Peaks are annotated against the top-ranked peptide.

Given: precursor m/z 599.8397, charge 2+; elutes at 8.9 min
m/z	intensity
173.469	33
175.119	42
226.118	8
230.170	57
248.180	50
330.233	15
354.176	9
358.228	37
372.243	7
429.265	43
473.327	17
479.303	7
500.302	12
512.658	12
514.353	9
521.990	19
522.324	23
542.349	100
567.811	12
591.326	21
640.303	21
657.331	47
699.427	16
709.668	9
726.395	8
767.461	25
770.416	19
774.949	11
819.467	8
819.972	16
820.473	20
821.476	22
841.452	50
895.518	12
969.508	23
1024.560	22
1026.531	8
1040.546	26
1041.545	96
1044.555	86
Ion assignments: [(175.119, "y1+ +R"), (657.331, "y5+"), (770.416, "y6+ +L"), (841.452, "y7+ +A"), (358.228, "b1+ +(tmt)-Q"), (429.265, "b2+ +A"), (542.349, "b3+ +L"), (767.461, "b5+ +PQ"), (895.518, "b6+ +Q"), (1024.560, "b7+ +E"), (640.303, "y5-NH3+"), (330.233, "a1+"), (514.353, "a3+"), (591.326, "parent-NH3++"), (226.118, "int. PQ"), (354.176, "int. PQQ"), (230.170, "cleaved tag")]
Sequences that fit:
1) (tmt)-QALPQQER (0.99)
Modifications: a TMT 6/10/11-plex tag on the N-terminus; Molecular formula: C48[13C]4H88N15[15N]O16; Theoretical neutral mass: 1197.6669 Da; Error: -1.7 ppm; Share of listed intensity explained: 50%; Bonds covered: 6 of 7; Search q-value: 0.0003; Species: Chaetomium thermophilum; Neutral mass: 1197.665 Da; Order not shown by the fragments: P4-Q5

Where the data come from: The biological material was derived from Thermochaetoides thermophila. Conditions of this sample: strain: CGMCC 3.17990; material: mycelium; medium: CCM medium; time: 3 days growth; temperature: 30, 50 and 55 °C mixed in one TMT set; fraction: 13. For digestion, trypsin was used. Setup: Q Exactive Plus, HCD.